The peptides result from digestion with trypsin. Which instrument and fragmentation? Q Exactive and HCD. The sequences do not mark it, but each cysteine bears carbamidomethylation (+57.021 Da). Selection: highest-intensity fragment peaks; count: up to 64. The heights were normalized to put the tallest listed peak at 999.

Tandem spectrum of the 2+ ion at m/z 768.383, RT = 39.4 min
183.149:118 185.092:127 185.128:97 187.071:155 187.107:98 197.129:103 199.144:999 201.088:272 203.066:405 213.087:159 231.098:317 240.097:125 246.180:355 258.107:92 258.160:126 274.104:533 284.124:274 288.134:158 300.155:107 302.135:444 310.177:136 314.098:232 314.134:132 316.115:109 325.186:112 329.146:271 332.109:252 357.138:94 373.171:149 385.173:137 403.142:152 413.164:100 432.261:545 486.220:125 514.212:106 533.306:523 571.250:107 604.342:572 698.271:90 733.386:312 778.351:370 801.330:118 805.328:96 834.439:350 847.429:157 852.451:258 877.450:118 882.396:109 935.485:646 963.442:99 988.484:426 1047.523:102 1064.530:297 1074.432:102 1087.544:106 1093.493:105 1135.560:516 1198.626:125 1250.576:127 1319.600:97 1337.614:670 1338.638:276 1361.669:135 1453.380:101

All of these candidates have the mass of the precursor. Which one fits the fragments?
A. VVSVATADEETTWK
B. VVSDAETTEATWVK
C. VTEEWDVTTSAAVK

Answer: B
b and y ions matched to peaks: 3 for A, 12 for B and 1 for C.

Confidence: 0.99
Assigned peaks:
187.071 → internal DA
187.107 → internal VS
199.144 → b2
201.088 → internal AE
203.066 → internal SD
213.087 → internal ET-18
231.098 → internal ET
246.180 → y2
274.104 → internal SDA
284.124 → internal VSD-18
288.134 → internal TW
302.135 → internal VSD
316.115 → internal DAE
373.171 → internal VSDA
403.142 → internal SDAE
432.261 → y3
533.306 → y4
604.342 → y5
733.386 → y6
834.439 → y7
935.485 → y8
1064.530 → y9
1135.560 → y10
1250.576 → y11
1319.600 → y12-18
1337.614 → y12